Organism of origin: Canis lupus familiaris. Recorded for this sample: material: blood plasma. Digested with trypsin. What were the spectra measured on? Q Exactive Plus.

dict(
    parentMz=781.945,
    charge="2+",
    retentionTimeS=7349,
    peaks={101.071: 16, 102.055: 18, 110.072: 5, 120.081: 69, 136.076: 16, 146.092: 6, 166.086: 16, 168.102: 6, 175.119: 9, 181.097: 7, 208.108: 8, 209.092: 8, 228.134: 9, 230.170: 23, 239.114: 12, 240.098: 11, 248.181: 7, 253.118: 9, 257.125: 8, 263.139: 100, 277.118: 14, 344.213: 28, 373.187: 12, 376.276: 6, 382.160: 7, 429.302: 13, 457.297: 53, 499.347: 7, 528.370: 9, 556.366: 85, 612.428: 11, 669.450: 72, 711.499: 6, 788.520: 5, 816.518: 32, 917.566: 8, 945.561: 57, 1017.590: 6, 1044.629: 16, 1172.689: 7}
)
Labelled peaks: 166.086 (y(1)), 263.139 (y(2)), 344.213 (b(1)), 457.297 (b(2)), 556.366 (b(3)), 669.450 (b(4)), 816.518 (b(5)), 945.561 (b(6)), 1044.629 (b(7)), 1172.689 (b(8)), 373.187 (y(3)-H2O), 429.302 (a(2)), 528.370 (a(3)), 788.520 (a(5)), 917.566 (a(6)), 228.134 (VQ internal), 257.125 (QQ internal), 277.118 (FE internal), 101.071 (imm Q), 102.055 (imm E), 120.081 (imm F), 230.170 (tag ion)
Candidate: (tmt)-NLVIFEVQQPF
How sure: 99%
Mods: a TMT 6/10/11-plex tag on the N-terminus | Explained intensity: 82% | Cleavages seen: 10 of 10 | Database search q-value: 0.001 | Protein: Serpin family G member 1 (SERPING1, A0A8P0NZC4) | Residues: 595-605 | Specificity: one end was not made by the enzyme